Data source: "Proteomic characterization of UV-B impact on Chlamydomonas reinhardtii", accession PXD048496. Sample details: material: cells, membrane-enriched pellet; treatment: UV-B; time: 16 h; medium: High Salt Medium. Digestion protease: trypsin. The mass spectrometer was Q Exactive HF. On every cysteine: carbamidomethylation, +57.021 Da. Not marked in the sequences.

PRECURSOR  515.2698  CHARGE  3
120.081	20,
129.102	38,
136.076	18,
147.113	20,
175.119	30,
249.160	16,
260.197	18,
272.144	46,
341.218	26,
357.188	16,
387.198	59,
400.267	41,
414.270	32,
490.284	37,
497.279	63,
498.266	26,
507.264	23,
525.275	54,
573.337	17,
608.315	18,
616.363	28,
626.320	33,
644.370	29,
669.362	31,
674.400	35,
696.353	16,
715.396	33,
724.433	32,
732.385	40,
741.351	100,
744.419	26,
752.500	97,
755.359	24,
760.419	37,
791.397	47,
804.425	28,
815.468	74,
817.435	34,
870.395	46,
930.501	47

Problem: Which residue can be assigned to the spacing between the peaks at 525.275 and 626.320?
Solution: The two peaks differ by 101.045; this matches threonine (T), residue mass 101.048.

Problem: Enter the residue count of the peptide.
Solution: It contains 14 residues.

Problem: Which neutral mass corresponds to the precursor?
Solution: 1542.788 Da, from (m/z − 1.00728) × 3.

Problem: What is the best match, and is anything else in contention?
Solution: ERAPATDEALTELK (prob. 0.99)

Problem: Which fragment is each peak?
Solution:
147.113 y1
260.197 y2
490.284 y4
674.400 y6
357.188 b3
525.275 b5
626.320 b6
741.351 b7
870.395 b8
129.102 y1-H2O
507.264 b5-H2O
608.315 b6-H2O
497.279 a5

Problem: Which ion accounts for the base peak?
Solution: m/z 741.351 is due to b7, that is, the first 7 residues (ERAPATD), charge 1+.

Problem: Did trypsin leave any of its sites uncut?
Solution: The peptide has 1, after R2.